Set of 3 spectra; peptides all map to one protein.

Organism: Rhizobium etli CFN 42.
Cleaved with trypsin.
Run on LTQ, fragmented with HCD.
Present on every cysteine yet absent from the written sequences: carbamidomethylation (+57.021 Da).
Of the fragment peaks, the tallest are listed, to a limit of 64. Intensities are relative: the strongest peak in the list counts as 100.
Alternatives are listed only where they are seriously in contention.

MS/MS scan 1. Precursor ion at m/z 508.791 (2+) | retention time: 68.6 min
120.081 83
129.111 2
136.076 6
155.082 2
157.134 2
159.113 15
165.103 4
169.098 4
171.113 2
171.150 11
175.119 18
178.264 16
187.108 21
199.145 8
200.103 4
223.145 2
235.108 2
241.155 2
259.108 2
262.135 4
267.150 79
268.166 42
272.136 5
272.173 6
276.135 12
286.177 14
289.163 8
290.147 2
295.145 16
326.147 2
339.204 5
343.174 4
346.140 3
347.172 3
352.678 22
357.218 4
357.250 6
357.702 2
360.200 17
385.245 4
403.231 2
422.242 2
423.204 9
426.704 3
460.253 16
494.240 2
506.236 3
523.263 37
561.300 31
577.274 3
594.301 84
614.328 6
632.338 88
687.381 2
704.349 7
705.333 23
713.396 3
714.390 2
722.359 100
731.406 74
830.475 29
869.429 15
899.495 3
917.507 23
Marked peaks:
175.119	y1
290.147	y2
403.231	y3
460.253	y4
561.300	y5
632.338	y6
731.406	y7
830.475	y8
917.507	y9
187.108	b2
286.177	b3
385.245	b4
272.136	y2-H2O
614.328	y6-H2O
713.396	y7-H2O
899.495	y9-H2O
169.098	b2-H2O
268.166	b3-H2O
159.113	a2
357.250	a4
Putative peptide: VSVVATGIDR
Probability: 0.99
Probable second peptide in the scan: FFQAYANR [z=2] - y2 289.163, b2 295.145, y3 360.200, b3 423.204, b4 494.240, y4 523.263, y5 594.301, y6 722.359, y7 869.429

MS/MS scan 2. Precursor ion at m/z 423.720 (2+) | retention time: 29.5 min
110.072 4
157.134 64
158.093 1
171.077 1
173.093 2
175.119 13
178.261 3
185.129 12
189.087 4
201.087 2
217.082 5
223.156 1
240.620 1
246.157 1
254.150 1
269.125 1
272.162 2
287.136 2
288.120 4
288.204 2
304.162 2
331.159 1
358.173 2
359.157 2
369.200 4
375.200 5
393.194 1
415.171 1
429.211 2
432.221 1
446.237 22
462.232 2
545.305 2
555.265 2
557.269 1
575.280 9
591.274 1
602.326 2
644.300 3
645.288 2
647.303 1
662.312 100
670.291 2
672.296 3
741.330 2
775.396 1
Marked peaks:
175.119	y1
304.162	y2
375.200	y3
446.237	y4
575.280	y5
662.312	y6
775.396	y7
185.129	b2
272.162	b3
158.093	y1-NH3
287.136	y2-NH3
358.173	y3-NH3
429.211	y4-NH3
557.269	y5-H2O
644.300	y6-H2O
645.288	y6-NH3
254.150	b3-H2O
157.134	a2
173.093	int EA-CO
189.087	int SE-CO
201.087	int EA
217.082	int SE
288.120	int SEA
359.157	int SEAA
Putative peptide: AISEAAER
Probability: 0.99

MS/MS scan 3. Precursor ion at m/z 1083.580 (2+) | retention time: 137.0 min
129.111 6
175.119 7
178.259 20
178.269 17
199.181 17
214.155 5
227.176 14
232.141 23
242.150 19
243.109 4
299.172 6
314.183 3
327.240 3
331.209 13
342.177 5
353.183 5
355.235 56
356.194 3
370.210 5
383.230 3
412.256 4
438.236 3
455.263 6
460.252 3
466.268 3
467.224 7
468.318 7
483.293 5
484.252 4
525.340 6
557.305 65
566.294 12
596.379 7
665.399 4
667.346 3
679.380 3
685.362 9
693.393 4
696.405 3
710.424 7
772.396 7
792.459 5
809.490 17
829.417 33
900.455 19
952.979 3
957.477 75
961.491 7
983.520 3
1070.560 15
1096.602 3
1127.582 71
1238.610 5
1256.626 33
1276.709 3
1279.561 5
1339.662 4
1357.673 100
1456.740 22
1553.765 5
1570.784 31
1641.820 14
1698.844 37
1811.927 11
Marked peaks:
175.119	y1
232.141	y2
331.209	y3
460.252	y4
557.305	y5
685.362	y6
772.396	y7
829.417	y8
900.455	y9
957.477	y10
1070.560	y11
1127.582	y12
1256.626	y13
1357.673	y14
1456.740	y15
1570.784	y16
1641.820	y17
1698.844	y18
1811.927	y19
227.176	b2
355.235	b3
468.318	b4
525.340	b5
596.379	b6
710.424	b7
809.490	b8
1096.602	b11
314.183	y3-NH3
667.346	y6-H2O
1238.610	y13-H2O
1339.662	y14-H2O
1553.765	y16-NH3
961.491	y20-H2O²⁺
693.393	b7-NH3
792.459	b8-NH3
199.181	a2
327.240	a3
214.155	int IQ-CO
242.150	int IQ
243.109	int GAN
299.172	int QLG
342.177	int GANV
356.194	int LGAN
370.210	int QLGA
412.256	int IQLG
Putative peptide: IIQLGANVTEGLGAGSQPEVGR
Probability: 0.99

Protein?
Cell division protein FtsZ (ftsZ, Q2K6C8).

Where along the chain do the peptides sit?
IIQLGANVTEGLGAGSQPEVGR (29-50), VSVVATGIDR (280-289), AISEAAER (290-297).

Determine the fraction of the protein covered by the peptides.
That is 40 of 544 residues, so 7%.